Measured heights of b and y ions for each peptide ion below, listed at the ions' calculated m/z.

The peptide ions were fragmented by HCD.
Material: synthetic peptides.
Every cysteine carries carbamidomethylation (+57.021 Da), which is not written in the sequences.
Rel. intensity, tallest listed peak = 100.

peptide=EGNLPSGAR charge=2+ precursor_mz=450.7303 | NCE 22
175.119 (1) y1
187.071 (1) b2
244.135 (9) y5^2+
300.677 (2) y6^2+
301.114 (18) b3
303.178 (3) y3
386.209 (9) y8^2+
390.210 (7) y4
414.198 (6) b4
487.262 (100) y5
600.346 (4) y6
714.389 (2) y7

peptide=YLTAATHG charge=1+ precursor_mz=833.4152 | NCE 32
213.098 (100) y2
277.155 (22) b2
314.146 (47) y3
378.202 (15) b3
385.183 (23) y4
456.220 (12) y5
520.277 (8) b5
557.268 (24) y6
758.383 (12) b7

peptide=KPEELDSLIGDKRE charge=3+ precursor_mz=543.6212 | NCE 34
148.060 (11) y1
216.632 (6) y3^2+
226.155 (7) b2
274.145 (2) y4^2+
302.656 (18) y5^2+
304.162 (5) y2
355.198 (2) b3
356.679 (2) b6^2+
359.198 (33) y6^2+
400.195 (5) b7^2+
415.740 (4) y7^2+
432.257 (83) y3
459.256 (9) y8^2+
484.240 (4) b4
516.770 (2) y9^2+
547.283 (11) y4
573.312 (3) y10^2+
597.324 (5) b5
604.305 (100) y5
637.833 (7) y11^2+
702.354 (9) y12^2+
712.351 (13) b6
717.389 (47) y6
750.881 (36) y13^2+
799.383 (33) b7
830.473 (5) y7
912.467 (27) b8
917.505 (6) y8
1032.532 (5) y9
1145.616 (3) y10
1274.659 (2) y11

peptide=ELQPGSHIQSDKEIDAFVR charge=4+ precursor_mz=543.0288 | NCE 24
243.134 (2) b2
371.193 (1) b3
492.293 (2) y4
567.957 (5) y15^3+
590.304 (1) y10^2+
600.308 (100) y16^3+
607.320 (3) y5
654.333 (2) y11^2+
720.404 (1) y6
849.446 (1) y7

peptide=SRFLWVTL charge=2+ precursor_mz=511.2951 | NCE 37
132.102 (39) y1
233.150 (53) y2
244.140 (11) b2
345.690 (3) b5^2+
391.209 (9) b3
445.748 (2) b7^2+
504.293 (39) b4
690.372 (100) b5
789.441 (31) b6
890.488 (5) b7

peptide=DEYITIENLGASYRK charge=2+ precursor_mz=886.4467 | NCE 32
147.113 (2) y1
245.077 (81) b2
303.214 (3) y2
408.140 (91) b3
466.277 (4) y3
519.272 (2) y9^2+
521.224 (16) b4
553.309 (12) y4
575.814 (4) y10^2+
622.272 (18) b5
624.346 (9) y5
626.338 (17) y11^2+
681.368 (43) y6
682.880 (12) y12^2+
735.356 (3) b6
764.412 (11) y13^2+
794.452 (17) y7
828.933 (3) y14^2+
864.399 (3) b7
908.495 (42) y8
1037.537 (79) y9
1091.526 (3) b9
1150.621 (41) y10
1251.669 (100) y11
1364.753 (18) y12
1527.817 (2) y13

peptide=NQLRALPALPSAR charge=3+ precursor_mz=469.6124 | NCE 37
175.119 (14) y1
215.624 (16) y4^2+
243.109 (4) b2
246.156 (4) y2
256.651 (3) b4^2+
292.169 (3) b5^2+
333.188 (17) y3
348.711 (2) b6^2+
356.211 (2) y7^2+
397.238 (3) b7^2+
430.241 (100) y4
512.294 (9) b4
543.325 (13) y5
582.864 (5) y11^2+
583.331 (17) b5
614.362 (15) y6
646.893 (1) y12^2+
696.415 (24) b6
711.415 (22) y7
793.468 (1) b7
864.505 (32) b8
977.589 (2) b9

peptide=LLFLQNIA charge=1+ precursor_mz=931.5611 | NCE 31
227.175 (74) b2
317.182 (5) y3
374.244 (100) b3
445.241 (7) y4
487.328 (22) b4
615.386 (15) b5
729.429 (33) b6
842.513 (17) b7

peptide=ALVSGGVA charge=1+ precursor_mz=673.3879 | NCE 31
185.128 (86) b2
189.123 (14) y2
246.145 (12) y3
284.197 (44) b3
371.229 (22) b4
390.198 (30) y5
485.272 (100) b6
489.267 (16) y6
584.340 (31) b7

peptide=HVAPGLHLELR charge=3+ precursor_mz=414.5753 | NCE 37
175.119 (51) y1
237.135 (72) b2
288.203 (100) y2
308.172 (42) b3
334.198 (63) y5^2+
356.698 (8) b7^2+
390.740 (6) y6^2+
405.224 (15) b4
413.240 (1) b8^2+
417.246 (41) y3
419.251 (13) y7^2+
462.246 (19) b5
467.777 (37) y8^2+
503.296 (4) y9^2+
530.330 (95) y4
575.330 (21) b6
667.389 (44) y5
780.473 (7) y6
837.494 (26) y7
934.547 (12) y8